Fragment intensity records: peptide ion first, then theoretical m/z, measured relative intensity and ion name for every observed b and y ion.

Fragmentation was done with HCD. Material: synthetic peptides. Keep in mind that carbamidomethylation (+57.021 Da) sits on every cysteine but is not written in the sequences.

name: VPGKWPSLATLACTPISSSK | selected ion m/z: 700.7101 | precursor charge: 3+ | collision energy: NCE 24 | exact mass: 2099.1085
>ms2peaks
879.424   100 <y8>
950.461   99 <y9>
618.346   57 <y6>
719.393   40 <y7>
575.835   34 <b11^2+>
611.353   31 <b12^2+>
147.113   31 <y1>
519.293   30 <b10^2+>
691.368   27 <b13^2+>
936.530   20 <b9>
1063.545   18 <y10>
440.216   17 <y8^2+>
1164.593   15 <y11>
952.501   15 <y18^2+>
532.276   14 <y10^2+>
408.209   14 <y4>
1037.578   13 <b10>
468.769   12 <b9^2+>
582.800   10 <y11^2+>
197.128   10 <b2>
475.734   9 <y9^2+>
741.892   9 <b14^2+>
977.509   8 <b19^2+>
1221.699   8 <b12>
1001.027   8 <y19^2+>
846.961   7 <b16^2+>
568.324   7 <b5>
1150.662   6 <b11>
752.409   6 <b7>
321.177   5 <y3>
433.250   4 <b8^2+>
1235.630   4 <y12>
234.145   4 <y2>
254.150   2 <b3>

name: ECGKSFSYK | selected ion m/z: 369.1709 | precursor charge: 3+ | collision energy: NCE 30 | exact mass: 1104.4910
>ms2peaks
147.113   100 <y1>
631.309   96 <y5>
397.208   90 <y3>
310.176   52 <y2>
408.716   31 <y7^2+>
488.731   13 <y8^2+>
199.108   8 <y3^2+>
380.205   7 <y6^2+>
272.642   4 <y4^2+>

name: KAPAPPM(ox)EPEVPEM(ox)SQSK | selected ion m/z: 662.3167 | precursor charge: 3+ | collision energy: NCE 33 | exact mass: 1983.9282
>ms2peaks
822.366   100 <y7>
411.687   55 <y7^2+>
368.229   24 <b4>
838.413   23 <b8>
1064.508   20 <b10>
921.435   11 <y8>
465.282   11 <b5>
1147.530   11 <y10>
596.271   11 <y5>
725.313   9 <y6>
449.235   8 <y4>
709.370   8 <b7>
281.671   7 <b6^2+>
1163.577   7 <b11>
809.360   7 <y14^2+>
574.269   7 <y10^2+>
355.189   6 <b7^2+>
200.139   6 <b2>
234.145   5 <y2>
419.710   5 <b8^2+>
233.145   5 <b5^2+>
532.758   4 <b10^2+>
582.292   4 <b11^2+>
1050.477   3 <y9>
468.236   3 <b9^2+>
362.203   2 <y3>
147.113   2 <y1>
297.192   2 <b3>
768.857   1 <b14^2+>
760.834   1 <y13^2+>
1276.573   1 <y11>
562.335   1 <b6>

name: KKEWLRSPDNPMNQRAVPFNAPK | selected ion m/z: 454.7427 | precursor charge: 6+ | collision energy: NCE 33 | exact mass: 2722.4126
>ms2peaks
627.833   100 <b10^2+>
129.102   69 <b2^2+>
244.166   66 <y2>
651.336   29 <b16^3+>
147.113   28 <y1>
429.246   26 <y4>
570.812   23 <b9^2+>
315.203   17 <y3>
684.358   16 <b17^3+>
627.656   15 <b15^3+>
418.891   15 <b10^3+>
576.314   6 <y5>
337.187   6 <y6^2+>
257.197   6 <b2>
898.449   4 <y16^2+>
676.359   4 <b11^2+>
621.341   3 <y11^2+>
451.242   3 <b11^3+>
572.319   3 <b4>
673.367   3 <y6>
741.880   2 <b12^2+>
158.105   2 <y3^2+>
380.877   1 <b9^3+>
599.302   1 <y16^3+>
421.256   1 <b6^2+>
716.709   1 <b18^3+>
772.435   1 <y7>
513.298   1 <b8^2+>
458.243   1 <y12^3+>

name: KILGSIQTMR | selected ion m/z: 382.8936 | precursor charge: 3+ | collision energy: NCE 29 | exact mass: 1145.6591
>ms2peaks
407.207   100 <y3>
535.266   93 <y4>
175.119   59 <y1>
499.324   56 <b5>
612.408   17 <b6>
306.159   16 <y2>
412.292   5 <b4>
242.186   5 <b2>
792.403   3 <y7>

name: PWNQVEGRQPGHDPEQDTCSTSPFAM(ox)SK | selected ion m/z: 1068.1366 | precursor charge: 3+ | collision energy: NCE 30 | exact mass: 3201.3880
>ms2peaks
751.350   100 <b13^2+>
1036.464   40 <b18^2+>
284.139   33 <b2>
696.339   25 <y6>
693.837   22 <b12^2+>
1701.709   21 <y15>
1095.533   21 <b9>
234.145   21 <y2>
1501.693   21 <b13>
985.941   18 <b17^2+>
851.358   18 <y15^2+>
1054.438   17 <y19^2+>
1232.529   16 <y11>
526.241   16 <b4>
381.180   16 <y3>
625.307   15 <b11^2+>
625.309   15 <b5>
754.352   14 <b6>
452.217   13 <y4>
398.182   13 <b3>
864.398   11 <b15^2+>
928.427   8 <b16^2+>

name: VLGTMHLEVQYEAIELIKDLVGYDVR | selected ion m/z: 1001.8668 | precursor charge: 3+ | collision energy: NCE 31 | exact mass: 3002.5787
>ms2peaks
274.187   100 <y2>
936.479   48 <y8>
1064.573   43 <y9>
736.366   29 <b13^2+>
609.299   27 <y5>
1365.707   23 <b24^2+>
700.848   22 <b12^2+>
1177.658   21 <y10>
821.452   20 <y7>
213.160   18 <b2>
708.367   17 <y6>
752.412   17 <b7>
881.455   16 <b8>
175.119   16 <y1>
1419.784   16 <y12>
1251.666   16 <y21^2+>
639.328   15 <b6>
857.429   15 <b15^2+>
1108.582   15 <b10>
980.523   15 <b9>
1471.725   14 <b13>
1290.742   13 <y11>
532.790   12 <y9^2+>
1126.594   11 <y19^2+>
645.874   11 <y11^2+>
1183.136   10 <y20^2+>
710.396   9 <y12^2+>
948.509   9 <y16^2+>
792.908   9 <b14^2+>
1092.074   8 <b19^2+>
1148.616   8 <b20^2+>
589.332   8 <y10^2+>
866.978   7 <y15^2+>
389.214   7 <y3>
1532.868   7 <y13>
1062.073   6 <y18^2+>
371.229   6 <b4>
970.514   6 <b17^2+>
1317.186   6 <y22^2+>
802.456   6 <y14^2+>
636.326   6 <b11^2+>
554.795   6 <b10^2+>
1012.539   6 <y17^2+>
1367.710   6 <y23^2+>
552.278   6 <y4>
1271.645   5 <b11>
270.181   3 <b3>